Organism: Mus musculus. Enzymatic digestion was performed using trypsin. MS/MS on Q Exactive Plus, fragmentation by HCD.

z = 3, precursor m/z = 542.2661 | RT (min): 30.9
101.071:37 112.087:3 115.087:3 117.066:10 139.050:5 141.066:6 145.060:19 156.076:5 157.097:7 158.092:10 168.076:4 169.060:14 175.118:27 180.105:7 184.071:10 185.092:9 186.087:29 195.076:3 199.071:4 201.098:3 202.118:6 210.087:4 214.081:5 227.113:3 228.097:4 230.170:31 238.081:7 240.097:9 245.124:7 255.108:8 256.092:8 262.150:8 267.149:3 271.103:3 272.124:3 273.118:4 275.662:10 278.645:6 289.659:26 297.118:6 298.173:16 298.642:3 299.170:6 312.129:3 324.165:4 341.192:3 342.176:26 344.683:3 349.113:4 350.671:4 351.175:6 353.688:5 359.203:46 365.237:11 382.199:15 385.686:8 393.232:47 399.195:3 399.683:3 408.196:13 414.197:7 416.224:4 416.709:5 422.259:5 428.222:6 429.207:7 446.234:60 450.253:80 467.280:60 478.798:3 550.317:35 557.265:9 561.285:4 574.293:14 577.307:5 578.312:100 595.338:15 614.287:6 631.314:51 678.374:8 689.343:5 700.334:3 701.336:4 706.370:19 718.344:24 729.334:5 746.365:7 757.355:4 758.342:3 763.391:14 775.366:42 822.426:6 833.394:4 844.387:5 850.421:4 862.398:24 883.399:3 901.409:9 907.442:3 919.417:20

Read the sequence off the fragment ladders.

The precursor at m/z 542.2661, charge 3+, has a neutral mass of 1623.776 Da.

y-ion series, C-terminus onward, starting at 19.018 (water plus a proton):
y1 175.118: +156.100 = R
y2 262.150: +87.032 = S
y3 359.203: +97.053 = P
y4 446.234: +87.031 = S
y5 574.293: +128.059 = Q
y6 631.314: +57.021 = G
y7 718.344: +87.030 = S
y8 775.366: +57.022 = G
y9 862.398: +87.032 = S
y10 919.417: +57.019 = G
From the last y ion to the intact peptide (MH+): 705.37 = a gap that this step does not resolve

The b ladder begins at 1.007 (a proton) and is read from the N-terminus:
b1 393.232: +392.225 = Y with the terminal +229.16
b2 450.253: +57.021 = G
b3 578.312: +128.059 = Q
b4 706.370: +128.058 = Q
b5 763.391: +57.021 = G
b6 850.421: +87.030 = S
b7 907.442: +57.021 = G

Match: (+229.16)-YGQQGSGSGQSPSR, calculated mass 1623.780 Da.

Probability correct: 99%
Fragment ions:
578.312	b3
450.253	b2
446.234	y4
631.314	y6
393.232	b1
359.203	y3
775.366	y8
101.071	Imm-Q
550.317	a3
230.170	intact tag
186.087	GQ internal
175.118	y1
342.176	y3-NH3
718.344	y7
862.398	y9
919.417	y10
145.060	GS internal
706.370	b4
574.293	y5
763.391	b5
365.237	a1
117.066	GS-CO internal
158.092	y1-NH3
901.409	y10-H2O
185.092	SP internal
557.265	y5-NH3
262.150	y2
255.108	QGS-H2O internal
678.374	a4
157.097	SP-CO internal
429.207	y4-NH3
180.105	y3^2
746.365	b5-NH3
245.124	y2-NH3
428.222	y4-H2O
822.426	a6
614.287	y6-NH3
278.645	y5-H2O^2
844.387	y9-H2O
422.259	a2
689.343	b4-NH3
850.421	b6
273.118	QGS internal
757.355	y8-H2O
833.394	b6-NH3
350.671	y7-H2O^2
561.285	b3-NH3
700.334	y7-H2O
341.192	y3-H2O
758.342	y8-NH3
907.442	b7
112.087	Imm-R-NH3
272.124	SPS internal